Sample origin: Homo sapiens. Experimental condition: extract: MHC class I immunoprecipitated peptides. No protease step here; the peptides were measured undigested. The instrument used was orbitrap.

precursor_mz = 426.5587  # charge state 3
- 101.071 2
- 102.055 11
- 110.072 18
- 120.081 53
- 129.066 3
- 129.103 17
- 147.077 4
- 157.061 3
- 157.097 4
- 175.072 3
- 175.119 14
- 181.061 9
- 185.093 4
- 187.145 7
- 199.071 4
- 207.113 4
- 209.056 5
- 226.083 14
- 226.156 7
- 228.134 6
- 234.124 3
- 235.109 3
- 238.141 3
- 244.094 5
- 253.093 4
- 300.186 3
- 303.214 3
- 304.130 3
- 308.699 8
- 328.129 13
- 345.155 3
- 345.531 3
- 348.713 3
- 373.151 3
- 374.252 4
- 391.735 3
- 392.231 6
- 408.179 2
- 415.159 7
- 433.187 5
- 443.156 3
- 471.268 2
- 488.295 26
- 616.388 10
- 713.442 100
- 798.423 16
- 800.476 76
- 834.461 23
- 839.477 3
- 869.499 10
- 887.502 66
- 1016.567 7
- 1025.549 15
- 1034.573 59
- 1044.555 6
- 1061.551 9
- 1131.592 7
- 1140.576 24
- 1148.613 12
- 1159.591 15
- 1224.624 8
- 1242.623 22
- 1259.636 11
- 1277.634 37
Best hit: ENFSSPKNAKR
Confidence: firm
Modified residues: none; Precursor error: +1.5 ppm; Bonds covered: 10 of 10; Protein's organism: Homo sapiens; Measured neutral mass: 1276.654 Da; Order not fixed by the main ion series: none
Fragment ions:
- 101.071 2 ?
- 102.055 11 a1
- 110.072 18 ?
- 120.081 53 immonium F
- 129.066 3 ?
- 129.103 17 ?
- 147.077 4 internal SS-CO
- 157.061 3 internal SS-H2O
- 157.097 4 internal SP-CO
- 175.072 3 internal SS
- 175.119 14 y1
- 181.061 9 ?
- 185.093 4 internal SP
- 187.145 7 ?
- 199.071 4 ?
- 207.113 4 internal FS-CO
- 209.056 5 ?
- 226.083 14 b2-H2O
- 226.156 7 internal PK
- 228.134 6 ?
- 234.124 3 ?
- 235.109 3 internal FS
- 238.141 3 ?
- 244.094 5 b2
- 253.093 4 ?
- 300.186 3 y5-NH3²⁺
- 303.214 3 y2
- 304.130 3 ?
- 308.699 8 y5²⁺
- 328.129 13 ?
- 345.155 3 ?
- 345.531 3 y9³⁺
- 348.713 3 y6-NH3²⁺
- 373.151 3 b3-H2O
- 374.252 4 y3
- 391.735 3 y7-H2O²⁺
- 392.231 6 y7-NH3²⁺
- 408.179 2 ?
- 415.159 7 ?
- 433.187 5 ?
- 443.156 3 ?
- 471.268 2 y4-NH3
- 488.295 26 y4
- 616.388 10 y5
- 713.442 100 y6
- 798.423 16 ?
- 800.476 76 y7
- 834.461 23 ?
- 839.477 3 ?
- 869.499 10 y8-H2O
- 887.502 66 y8
- 1016.567 7 y9-H2O
- 1025.549 15 ?
- 1034.573 59 y9
- 1044.555 6 ?
- 1061.551 9 ?
- 1131.592 7 y10-NH3
- 1140.576 24 ?
- 1148.613 12 y10
- 1159.591 15 ?
- 1224.624 8 ?
- 1242.623 22 ?
- 1259.636 11 ?
- 1277.634 37 ?